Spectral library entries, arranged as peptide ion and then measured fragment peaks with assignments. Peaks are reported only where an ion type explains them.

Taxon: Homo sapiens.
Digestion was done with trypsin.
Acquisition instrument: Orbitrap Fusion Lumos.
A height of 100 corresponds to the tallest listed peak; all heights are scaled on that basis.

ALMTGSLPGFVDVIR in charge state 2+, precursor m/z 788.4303
(157.133,10) (a2)
(175.118,5) (y1)
(185.128,9) (b2)
(205.100,2) (int MT-CO)
(228.096,2) (int TGS-H2O)
(233.094,4) (int MT)
(246.107,2) (int TGS)
(316.168,3) (b3)
(387.271,8) (y3)
(417.217,2) (b4)
(451.758,4) (y8 2+)
(502.298,2) (y4)
(516.245,3) (int PGFVD)
(543.258,4) (b6-H2O)
(561.272,2) (b6)
(601.365,2) (y5)
(656.341,2) (b7-H2O)
(805.455,6) (y7)
(885.481,2) (y8-NH3)
(902.508,100) (y8)
(1015.592,10) (y9)
(1102.624,9) (y10)
(1159.645,21) (y11)
(1242.683,2) (y12-H2O)
(1260.693,18) (y12)
(1391.732,5) (y13)
Probability: 99%